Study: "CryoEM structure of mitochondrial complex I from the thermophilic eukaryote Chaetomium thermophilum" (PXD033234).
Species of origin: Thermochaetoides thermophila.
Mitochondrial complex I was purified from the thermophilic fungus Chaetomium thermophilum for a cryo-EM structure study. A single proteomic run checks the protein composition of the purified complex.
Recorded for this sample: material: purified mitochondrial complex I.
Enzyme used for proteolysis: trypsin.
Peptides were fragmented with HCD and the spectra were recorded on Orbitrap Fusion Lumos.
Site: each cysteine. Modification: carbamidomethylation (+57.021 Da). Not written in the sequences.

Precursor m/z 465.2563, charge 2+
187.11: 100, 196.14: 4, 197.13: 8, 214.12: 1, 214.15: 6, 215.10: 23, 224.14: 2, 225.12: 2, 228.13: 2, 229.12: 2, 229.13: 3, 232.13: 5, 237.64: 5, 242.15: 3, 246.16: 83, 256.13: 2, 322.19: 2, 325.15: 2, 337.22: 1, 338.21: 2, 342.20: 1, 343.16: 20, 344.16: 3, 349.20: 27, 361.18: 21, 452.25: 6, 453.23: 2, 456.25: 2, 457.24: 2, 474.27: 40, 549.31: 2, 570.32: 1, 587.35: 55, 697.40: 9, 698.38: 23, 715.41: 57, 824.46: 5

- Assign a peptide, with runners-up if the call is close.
  DVQILDAR
Estimated confidence: 0.99
Alternatives: none close

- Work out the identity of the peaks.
  a2 187.11; internal QI-CO 214.15; b2 215.10; internal VQ 228.13; internal LD 229.12; y2-NH3 229.13; y4++ 237.64; internal QI 242.15; y2 246.16; b3-H2O 325.15; internal ILD 342.20; b3 343.16; y3-NH3 344.16; y6-H2O++ 349.20; y3 361.18; b4 456.25; y4-NH3 457.24; y4 474.27; y5-NH3 570.32; y5 587.35; y6-H2O 697.40; y6-NH3 698.38; y6 715.41